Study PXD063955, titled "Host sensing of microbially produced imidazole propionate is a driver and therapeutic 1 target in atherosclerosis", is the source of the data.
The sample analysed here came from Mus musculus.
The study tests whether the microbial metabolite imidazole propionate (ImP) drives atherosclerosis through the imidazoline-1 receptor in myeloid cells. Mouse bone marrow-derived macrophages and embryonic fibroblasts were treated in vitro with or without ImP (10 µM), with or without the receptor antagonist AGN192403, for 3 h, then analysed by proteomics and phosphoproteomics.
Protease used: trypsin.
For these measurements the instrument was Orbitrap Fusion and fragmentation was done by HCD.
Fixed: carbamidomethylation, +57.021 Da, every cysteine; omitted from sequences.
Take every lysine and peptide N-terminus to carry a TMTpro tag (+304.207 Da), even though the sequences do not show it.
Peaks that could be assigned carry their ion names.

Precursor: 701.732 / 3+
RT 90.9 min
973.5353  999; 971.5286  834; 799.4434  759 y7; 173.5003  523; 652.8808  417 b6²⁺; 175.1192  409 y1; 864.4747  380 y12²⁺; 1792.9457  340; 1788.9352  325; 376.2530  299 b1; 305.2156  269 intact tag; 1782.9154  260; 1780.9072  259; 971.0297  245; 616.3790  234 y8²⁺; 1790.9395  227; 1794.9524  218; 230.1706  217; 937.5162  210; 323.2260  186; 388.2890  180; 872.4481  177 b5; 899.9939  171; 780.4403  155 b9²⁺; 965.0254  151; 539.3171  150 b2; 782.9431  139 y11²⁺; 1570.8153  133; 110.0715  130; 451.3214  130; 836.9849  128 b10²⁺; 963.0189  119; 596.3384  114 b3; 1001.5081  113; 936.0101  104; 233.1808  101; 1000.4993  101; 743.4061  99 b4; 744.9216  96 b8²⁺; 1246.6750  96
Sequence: AYGFEKPSAIQQR
Assignment confidence: 0.99
Other candidates: nothing close
PTMs: only the fixed ones | Formula: C83[13C]14H153N21[15N]4O26 | Theoretical neutral mass: 2102.1770 Da | Bonds covered: 10 of 12 | Precursor neutral mass: 2102.174 Da | Peptide ends: one end was not made by the enzyme